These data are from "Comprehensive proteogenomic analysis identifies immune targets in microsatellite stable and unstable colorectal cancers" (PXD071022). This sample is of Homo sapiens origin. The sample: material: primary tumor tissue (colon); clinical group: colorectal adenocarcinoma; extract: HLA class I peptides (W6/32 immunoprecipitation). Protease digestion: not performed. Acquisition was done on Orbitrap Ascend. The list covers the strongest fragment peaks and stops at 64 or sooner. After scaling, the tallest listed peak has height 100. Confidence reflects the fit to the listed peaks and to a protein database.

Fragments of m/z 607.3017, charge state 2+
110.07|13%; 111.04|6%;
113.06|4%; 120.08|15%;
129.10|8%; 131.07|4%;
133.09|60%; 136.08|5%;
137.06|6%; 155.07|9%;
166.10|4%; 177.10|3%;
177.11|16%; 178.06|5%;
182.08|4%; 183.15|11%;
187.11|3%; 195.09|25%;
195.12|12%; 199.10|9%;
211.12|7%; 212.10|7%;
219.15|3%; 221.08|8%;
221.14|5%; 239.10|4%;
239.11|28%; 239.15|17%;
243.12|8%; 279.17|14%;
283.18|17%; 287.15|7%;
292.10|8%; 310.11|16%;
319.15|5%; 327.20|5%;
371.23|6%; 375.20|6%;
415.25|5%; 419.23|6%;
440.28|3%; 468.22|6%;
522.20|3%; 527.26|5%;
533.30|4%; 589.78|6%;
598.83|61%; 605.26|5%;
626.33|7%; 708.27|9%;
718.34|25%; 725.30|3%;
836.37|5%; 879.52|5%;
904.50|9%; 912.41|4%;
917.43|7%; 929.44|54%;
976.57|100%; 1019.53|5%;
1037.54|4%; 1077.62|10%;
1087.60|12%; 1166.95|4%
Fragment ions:
* 279.17 = y_2
* 904.50 = y_7
* 1019.53 = y_8
* 195.09 = b_2
* 310.11 = b_3
* 522.20 = b_5
* 708.27 = b_6
* 836.37 = b_7
* 468.22 = b_8²⁺
* 292.10 = b_3-H2O
* 917.43 = b_8-H2O
* 110.07 = imm H
* 120.08 = imm F
Match: GHDPDWKVFL
P(correct): 99%
Mods: none
Monoisotopic mass: 1212.5928 Da
Bonds covered: 6 of 9
Protein match: Helicase MOV-10 (MOV10, Q9HCE1)
Residues: 926-935
Protein's organism: Homo sapiens
Observed mass: 1212.589 Da